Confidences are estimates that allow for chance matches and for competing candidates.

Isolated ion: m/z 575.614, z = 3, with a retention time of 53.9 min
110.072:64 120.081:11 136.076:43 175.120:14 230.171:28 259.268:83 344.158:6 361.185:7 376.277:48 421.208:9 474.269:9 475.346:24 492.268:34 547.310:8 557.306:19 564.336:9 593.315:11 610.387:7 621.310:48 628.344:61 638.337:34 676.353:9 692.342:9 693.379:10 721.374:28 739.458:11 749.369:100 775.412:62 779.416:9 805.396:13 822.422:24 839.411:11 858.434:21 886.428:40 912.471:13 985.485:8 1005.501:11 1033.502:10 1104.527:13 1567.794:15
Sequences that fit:
#1 (tmt)-FDEQHFAM(ox)IGER, 99%
Formula: C73[13C]4H114N19[15N]O23S
Intensity explained: 63%
Bonds covered: 9 of 11
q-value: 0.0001
From protein: Ribonuclease R (rnr, O32231)
Taxon: Bacillus subtilis
Measured neutral mass: 1723.820 Da
Residues the ladder does not order: F1-D2, G10-E11
Annotation:
175.120,y1 +R
361.185,y3 +GE
474.269,y4 +I
692.342,y6 +AM(ox)
839.411,y7 +F
492.268,b2 +(tmt)-FD
621.310,b3 +E
749.369,b4 +Q
886.428,b5 +H
1033.502,b6 +F
1104.527,b7 +A
344.158,y3-17
557.306,y5-64
628.344,y6-64
775.412,y7-64
912.471,y8-64
593.315,a3
721.374,a4
858.434,a5
1005.501,a6
110.072,H immonium
120.081,F immonium
230.171,intact tag

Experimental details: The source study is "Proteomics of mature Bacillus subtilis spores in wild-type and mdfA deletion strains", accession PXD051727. Organism of origin: Bacillus subtilis PY79. The sample: strain: PY79; material: mature spores; extract: high pH reversed-phase peptide fraction; fraction: 3. Enzyme: trypsin. Measured on Orbitrap Fusion.